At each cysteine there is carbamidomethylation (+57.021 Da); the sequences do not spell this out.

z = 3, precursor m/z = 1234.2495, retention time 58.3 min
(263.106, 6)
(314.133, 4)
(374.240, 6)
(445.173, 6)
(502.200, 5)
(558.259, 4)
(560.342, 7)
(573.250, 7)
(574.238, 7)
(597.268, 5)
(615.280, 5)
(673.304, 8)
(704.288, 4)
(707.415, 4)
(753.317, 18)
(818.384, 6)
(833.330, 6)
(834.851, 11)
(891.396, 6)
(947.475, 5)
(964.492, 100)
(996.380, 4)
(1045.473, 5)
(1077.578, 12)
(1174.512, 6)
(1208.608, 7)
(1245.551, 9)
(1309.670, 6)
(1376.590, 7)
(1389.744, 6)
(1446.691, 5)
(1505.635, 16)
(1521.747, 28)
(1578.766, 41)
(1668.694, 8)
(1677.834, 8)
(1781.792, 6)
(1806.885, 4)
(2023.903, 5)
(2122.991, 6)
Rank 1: SN[+0.9840]EELVKDEEAMEYLLEVGPDTMIPCFSVNLK, 0.90
Modifications: deamidation on N2 | Formula: C161H254N36O57S3 | Monoisotopic mass: 3699.7246 Da | Measured neutral mass: 3699.727 Da | Order not fixed by the main ion series: S1-L5, K7-E9, P20-D21, P25-C26, S28-V29, N30-K32
Labelled peaks: PDT internal (314.133), y3 (374.240), PDTM internal (445.173), PDTMI internal (558.259), y5 (560.342), b5 (574.238), b6 (673.304), y6 (707.415), b13^2 (753.317), b14^2 (834.851), b15^2 (891.396), y8-NH3 (947.475), y8 (964.492), b9 (1045.473), y9 (1077.578), b10 (1174.512), y10 (1208.608), b11 (1245.551), y11 (1309.670), b12 (1376.590), b13 (1505.635), y13 (1521.747), y14 (1578.766), b14 (1668.694), y15 (1677.834), b15 (1781.792), y16 (1806.885), b17 (2023.903), b18 (2122.991)

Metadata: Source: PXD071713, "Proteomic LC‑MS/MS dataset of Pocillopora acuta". The sample was taken from Pocillopora acuta. Conditions of this sample: material: whole larvae (pool of 10); time: planula larva. The protease used was trypsin. Acquired on Q Exactive HF with HCD.